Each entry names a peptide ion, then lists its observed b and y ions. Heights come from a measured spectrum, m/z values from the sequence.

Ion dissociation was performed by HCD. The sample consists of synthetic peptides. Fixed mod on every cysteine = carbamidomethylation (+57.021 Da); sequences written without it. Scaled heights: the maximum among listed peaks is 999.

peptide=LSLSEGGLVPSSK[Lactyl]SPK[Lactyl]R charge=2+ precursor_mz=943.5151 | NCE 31
175.119 | 224 (y_1)
201.123 | 116 (b_2)
314.207 | 54 (b_3)
375.235 | 36 (y_2)
401.239 | 25 (b_4)
472.288 | 101 (y_3)
515.780 | 12 (y_8^2)
530.282 | 76 (b_5)
559.320 | 112 (y_4)
644.325 | 36 (b_7)
664.359 | 14 (b_13^2)
756.401 | 7 (b_15^2)
757.409 | 36 (b_8)
759.436 | 28 (y_5)
846.468 | 27 (y_6)
933.500 | 56 (y_7)
1030.553 | 999 (y_8)
1040.562 | 8 (b_11)
1129.621 | 104 (y_9)
1242.705 | 72 (y_10)
1299.727 | 92 (y_11)
1356.748 | 114 (y_12)
1485.791 | 4 (y_13)
1572.823 | 12 (y_14)

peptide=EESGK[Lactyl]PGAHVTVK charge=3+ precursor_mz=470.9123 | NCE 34
147.113 | 202 (y_1)
246.181 | 70 (y_2)
259.092 | 50 (b_2)
292.182 | 38 (y_5^2)
327.700 | 23 (y_6^2)
347.229 | 120 (y_3)
356.211 | 77 (y_7^2)
404.737 | 999 (y_8^2)
446.297 | 96 (y_4)
504.795 | 73 (y_9^2)
533.306 | 15 (y_10^2)
576.822 | 15 (y_11^2)
583.356 | 104 (y_5)
654.393 | 74 (y_6)
711.415 | 281 (y_7)
808.468 | 974 (y_8)

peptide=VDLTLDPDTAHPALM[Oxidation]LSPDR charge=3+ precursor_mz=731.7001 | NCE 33
175.119 | 753 (y_1)
215.103 | 505 (b_2)
328.187 | 189 (b_3)
387.199 | 161 (y_3)
429.234 | 101 (b_4)
474.231 | 149 (y_4)
576.795 | 224 (y_10^2)
662.838 | 103 (y_12^2)
734.350 | 69 (y_6)
768.877 | 999 (y_14^2)
826.391 | 185 (y_15^2)
882.933 | 155 (y_16^2)
918.471 | 89 (y_8)
933.457 | 175 (y_17^2)
1015.524 | 954 (y_9)
1041.510 | 84 (b_10)
1152.583 | 274 (y_10)
1536.748 | 73 (y_14)